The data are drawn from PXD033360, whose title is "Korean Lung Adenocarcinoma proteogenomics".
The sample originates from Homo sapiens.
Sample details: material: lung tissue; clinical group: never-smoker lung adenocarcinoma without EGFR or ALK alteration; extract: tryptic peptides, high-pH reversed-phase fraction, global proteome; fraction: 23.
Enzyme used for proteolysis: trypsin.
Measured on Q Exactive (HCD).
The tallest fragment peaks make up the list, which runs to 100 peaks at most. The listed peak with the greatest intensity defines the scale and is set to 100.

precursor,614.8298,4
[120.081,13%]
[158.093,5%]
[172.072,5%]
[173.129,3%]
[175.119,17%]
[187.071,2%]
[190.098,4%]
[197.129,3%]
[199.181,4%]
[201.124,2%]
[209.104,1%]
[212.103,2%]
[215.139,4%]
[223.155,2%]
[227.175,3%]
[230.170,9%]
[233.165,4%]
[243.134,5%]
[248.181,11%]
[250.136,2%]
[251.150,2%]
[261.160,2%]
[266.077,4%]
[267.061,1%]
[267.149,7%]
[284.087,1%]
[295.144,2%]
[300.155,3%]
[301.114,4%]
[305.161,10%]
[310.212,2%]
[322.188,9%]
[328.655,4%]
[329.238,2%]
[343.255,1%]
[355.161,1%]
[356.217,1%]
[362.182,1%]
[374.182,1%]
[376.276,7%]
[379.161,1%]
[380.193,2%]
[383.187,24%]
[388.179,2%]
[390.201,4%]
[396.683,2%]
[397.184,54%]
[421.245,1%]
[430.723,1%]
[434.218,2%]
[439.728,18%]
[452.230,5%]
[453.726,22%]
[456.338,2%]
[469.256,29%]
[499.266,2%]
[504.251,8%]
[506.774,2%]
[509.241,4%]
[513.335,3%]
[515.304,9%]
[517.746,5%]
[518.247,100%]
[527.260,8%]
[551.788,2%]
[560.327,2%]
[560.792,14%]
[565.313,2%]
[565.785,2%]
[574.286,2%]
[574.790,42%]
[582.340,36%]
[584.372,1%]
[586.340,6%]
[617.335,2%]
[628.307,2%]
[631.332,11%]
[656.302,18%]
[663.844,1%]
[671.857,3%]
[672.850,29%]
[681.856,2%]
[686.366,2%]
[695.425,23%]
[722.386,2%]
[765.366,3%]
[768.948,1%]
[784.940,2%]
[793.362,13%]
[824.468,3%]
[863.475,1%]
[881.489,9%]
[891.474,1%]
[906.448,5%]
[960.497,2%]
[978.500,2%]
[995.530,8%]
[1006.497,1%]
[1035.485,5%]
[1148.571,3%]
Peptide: (tmt)-C(cam)HEHIEILTVNGELLFFR
Probability: 99%
Close rivals: none
Modifications: a TMT 6/10/11-plex tag on the N-terminus and carbamidomethylation on C1 | Molecular formula: C109[13C]4H175N28[15N]O30S | Precursor mass error: +0.7 ppm | Bond coverage: 17 of 17 | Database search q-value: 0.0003 | Taxon: Homo sapiens | Precursor neutral mass: 2455.290 Da | Stretches of unproven order: none
Fragment assignments:
m/z 120.081: immonium F
m/z 158.093: y1-NH3
m/z 172.072: NG internal
m/z 173.129: TV-CO internal
m/z 175.119: y1
m/z 187.071: GE internal
m/z 197.129: LT-H2O internal
m/z 199.181: IL-CO internal
m/z 201.124: TV internal
m/z 215.139: LT internal
m/z 223.155: HI-CO internal
m/z 227.175: IL internal
m/z 230.170: tag ion
m/z 233.165: LF-CO internal
m/z 243.134: IE internal
m/z 251.150: HI internal
m/z 261.160: LF internal
m/z 267.149: FF-CO internal
m/z 295.144: FF internal
m/z 300.155: GEL internal
m/z 301.114: NGE internal
m/z 305.161: y2-NH3
m/z 322.188: y2
m/z 328.655: b3(2+)
m/z 356.217: IEI internal
m/z 362.182: EHI-H2O internal
m/z 380.193: EHI internal
m/z 388.179: b4-H2O(2+)
m/z 390.201: b1
m/z 397.184: b4(2+)
m/z 452.230: y3-NH3
m/z 453.726: b5(2+)
m/z 469.256: y3
m/z 499.266: a2
m/z 518.247: b6(2+)
m/z 527.260: b2
m/z 565.313: y4-NH3
m/z 565.785: b7-H2O(2+)
m/z 574.790: b7(2+)
m/z 582.340: y4
m/z 628.307: a3
m/z 631.332: b8(2+)
m/z 656.302: b3
m/z 672.850: b9-H2O(2+)
m/z 681.856: b9(2+)
m/z 695.425: y5
m/z 722.386: b10-H2O(2+)
m/z 765.366: a4
m/z 793.362: b4
m/z 824.468: y6
m/z 863.475: y7-H2O
m/z 881.489: y7
m/z 906.448: b5
m/z 978.500: y8-NH3
m/z 995.530: y8
m/z 1035.485: b6
m/z 1148.571: b7